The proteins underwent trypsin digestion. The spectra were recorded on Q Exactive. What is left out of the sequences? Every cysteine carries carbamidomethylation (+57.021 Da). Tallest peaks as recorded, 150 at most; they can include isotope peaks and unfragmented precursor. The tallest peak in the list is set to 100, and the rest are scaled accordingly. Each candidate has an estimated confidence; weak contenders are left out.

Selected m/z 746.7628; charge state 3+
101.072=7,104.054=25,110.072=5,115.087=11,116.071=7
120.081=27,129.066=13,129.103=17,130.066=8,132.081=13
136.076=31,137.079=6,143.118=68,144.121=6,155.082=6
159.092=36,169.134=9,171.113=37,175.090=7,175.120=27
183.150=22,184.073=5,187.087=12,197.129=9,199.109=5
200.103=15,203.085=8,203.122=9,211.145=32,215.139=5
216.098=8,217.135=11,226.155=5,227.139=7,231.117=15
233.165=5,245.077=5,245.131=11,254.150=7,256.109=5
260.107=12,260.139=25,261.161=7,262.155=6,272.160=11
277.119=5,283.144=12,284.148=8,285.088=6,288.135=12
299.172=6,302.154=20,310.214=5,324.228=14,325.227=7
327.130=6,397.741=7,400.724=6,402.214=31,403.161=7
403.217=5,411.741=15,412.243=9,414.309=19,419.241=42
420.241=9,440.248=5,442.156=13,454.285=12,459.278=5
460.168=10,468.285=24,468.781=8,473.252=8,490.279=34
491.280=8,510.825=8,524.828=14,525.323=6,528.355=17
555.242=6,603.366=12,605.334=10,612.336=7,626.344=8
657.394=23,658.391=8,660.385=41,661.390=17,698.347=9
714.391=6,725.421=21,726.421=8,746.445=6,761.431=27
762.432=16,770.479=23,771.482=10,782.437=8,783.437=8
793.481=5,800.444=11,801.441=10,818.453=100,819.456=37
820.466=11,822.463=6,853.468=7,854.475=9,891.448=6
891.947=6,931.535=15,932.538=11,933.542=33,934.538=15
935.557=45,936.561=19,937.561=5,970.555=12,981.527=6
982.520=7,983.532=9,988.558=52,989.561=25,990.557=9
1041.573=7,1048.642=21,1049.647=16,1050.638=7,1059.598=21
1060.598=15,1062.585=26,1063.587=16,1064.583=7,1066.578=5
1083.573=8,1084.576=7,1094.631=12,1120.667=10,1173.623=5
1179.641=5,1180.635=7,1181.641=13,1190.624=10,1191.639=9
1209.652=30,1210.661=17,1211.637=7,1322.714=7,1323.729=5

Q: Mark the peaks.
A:
  175.120 y1
  419.241 y3
  490.279 y4
  603.366 y5
  660.385 y6
  761.431 y7
  818.453 y8
  931.535 y9
  988.558 y10
  1059.598 y11
  211.145 b2
  310.214 b3
  725.421 b7
  411.741 b8²⁺
  935.557 b9
  468.285 b9²⁺
  1048.642 b10
  524.828 b10²⁺
  402.214 y3-NH3
  473.252 y4-NH3
  800.444 y8-H2O
  400.724 y8-H2O²⁺
  970.555 y10-H2O
  1173.623 y12-NH3
  459.278 b9-H2O²⁺
  183.150 a2
  101.072 AG-CO internal
  129.066 AG internal
  143.118 GL-CO internal
  169.134 PV-CO internal
  171.113 GL internal
  175.090 MA-CO internal
  197.129 PV internal
  203.085 MA internal
  216.098 GTG internal
  245.131 IM internal
  254.150 LGT-H2O internal
  260.107 MAG internal
  272.160 LGT internal
  299.172 AGLG internal
  324.228 PLI internal
  325.227 PVK internal
  612.336 PVKDTA internal
  104.054 M immonium
  120.081 F immonium
  144.121 GL-CO internal+i
  403.217 y3-NH3+i
  412.243 b8²⁺+i
  420.241 y3+i
  491.280 y4+i
  661.390 y6+i
  726.421 b7+i
  762.432 y7+i
  801.441 y8-H2O+i
  819.456 y8+i
  820.466 y8+2i
  932.538 y9+i
  936.561 b9+i
  937.561 b9+2i
  989.561 y10+i
  990.557 y10+2i
  1049.647 b10+i
  1060.598 y11+i

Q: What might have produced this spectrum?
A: LPVKDTAPLIMAGLGTGLAPFR (99%)